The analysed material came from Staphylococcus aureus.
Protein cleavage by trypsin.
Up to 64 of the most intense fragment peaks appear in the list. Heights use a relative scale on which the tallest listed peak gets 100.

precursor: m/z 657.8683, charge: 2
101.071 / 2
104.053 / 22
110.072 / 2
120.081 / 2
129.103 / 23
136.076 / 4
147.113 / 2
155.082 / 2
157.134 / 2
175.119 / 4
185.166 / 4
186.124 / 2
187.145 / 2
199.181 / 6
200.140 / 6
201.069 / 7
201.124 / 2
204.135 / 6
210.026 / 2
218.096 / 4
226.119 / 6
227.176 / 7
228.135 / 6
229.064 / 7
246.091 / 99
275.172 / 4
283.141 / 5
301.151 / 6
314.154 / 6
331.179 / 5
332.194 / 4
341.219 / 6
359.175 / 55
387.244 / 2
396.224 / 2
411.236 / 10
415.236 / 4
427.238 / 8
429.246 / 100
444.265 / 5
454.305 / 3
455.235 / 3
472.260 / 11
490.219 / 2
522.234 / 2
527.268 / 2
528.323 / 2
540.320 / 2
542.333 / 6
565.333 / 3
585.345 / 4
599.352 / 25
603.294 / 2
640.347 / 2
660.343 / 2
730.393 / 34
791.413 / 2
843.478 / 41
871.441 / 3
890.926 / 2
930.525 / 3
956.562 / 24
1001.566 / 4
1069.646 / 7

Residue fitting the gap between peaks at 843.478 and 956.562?
gap=113.084; residue=leucine or isoleucine (L/I); residue mass=113.084

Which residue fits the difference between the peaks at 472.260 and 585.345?
Gap of 113.085 observed, consistent with residue mass 113.084 for leucine or isoleucine (L/I).

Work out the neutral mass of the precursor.
The neutral mass is 1313.722 Da, from (m/z − 1.00728) × 2.

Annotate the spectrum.
147.113,y1 +K
204.135,y2 +G
275.172,y3 +A
332.194,y4 +G
429.246,y5 +P
542.333,y6 +L
599.352,y7 +G
730.393,y8 +M
843.478,y9 +L
956.562,y10 +I
1069.646,y11 +I
246.091,b2 +MN
359.175,b3 +I
472.260,b4 +I
585.345,b5 +L
129.103,y1-H2O
186.124,y2-H2O
229.064,b2-NH3
455.235,b4-NH3
218.096,a2
331.179,a3
444.265,a4
155.082,internal PG
199.181,internal II-CO
200.140,internal NI-CO
226.119,internal PGA
227.176,internal II
228.135,internal NI
283.141,internal PGAG
341.219,internal NII
415.236,internal ILMG
454.305,internal NIIL
104.053,immonium M

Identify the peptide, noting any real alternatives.
MNIILMGLPGAGK
Confidence: 99%

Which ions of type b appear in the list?
b2, b3, b4 and b5.

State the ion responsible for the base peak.
The peak at m/z 429.246 is y5: the last 5 residues (PGAGK), charge 1+.

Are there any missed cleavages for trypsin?
No missed cleavages.